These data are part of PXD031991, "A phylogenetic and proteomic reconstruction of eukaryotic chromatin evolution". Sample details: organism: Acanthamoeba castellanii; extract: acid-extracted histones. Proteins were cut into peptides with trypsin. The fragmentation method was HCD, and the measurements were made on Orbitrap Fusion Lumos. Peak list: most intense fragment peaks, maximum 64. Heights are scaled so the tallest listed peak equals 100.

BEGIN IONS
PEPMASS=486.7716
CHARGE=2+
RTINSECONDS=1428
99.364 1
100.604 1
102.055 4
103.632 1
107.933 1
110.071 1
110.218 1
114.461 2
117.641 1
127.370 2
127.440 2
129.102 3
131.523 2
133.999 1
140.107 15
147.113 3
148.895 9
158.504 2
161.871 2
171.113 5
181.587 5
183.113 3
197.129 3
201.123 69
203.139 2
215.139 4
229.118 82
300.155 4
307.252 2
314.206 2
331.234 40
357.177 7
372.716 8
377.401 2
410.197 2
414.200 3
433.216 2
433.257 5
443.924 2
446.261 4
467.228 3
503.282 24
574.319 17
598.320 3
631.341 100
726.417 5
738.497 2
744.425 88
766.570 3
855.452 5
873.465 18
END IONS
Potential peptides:
1. VEIGAGDK(+56.03)K | probable, 85%
2. VEIGAGDKK(+56.03) | unlikely, 5%
Monoisotopic mass: 971.5288 Da; Cleavages seen: 8 of 8; Observed mass: 971.529 Da; Stretches of unproven order: none
Fragment matches, assuming the first: 147.113 y1; 331.234 y2; 446.261 y3; 503.282 y4; 574.319 y5; 631.341 y6; 744.425 y7; 372.716 y7++; 873.465 y8; 229.118 b2; 129.102 y1-H2O; 726.417 y7-H2O; 855.452 y8-H2O; 201.123 a2; 314.206 a3; 171.113 internal-IG; 300.155 internal-DK(+56.03); 357.177 internal-GDK(+56.03); 102.055 imm. E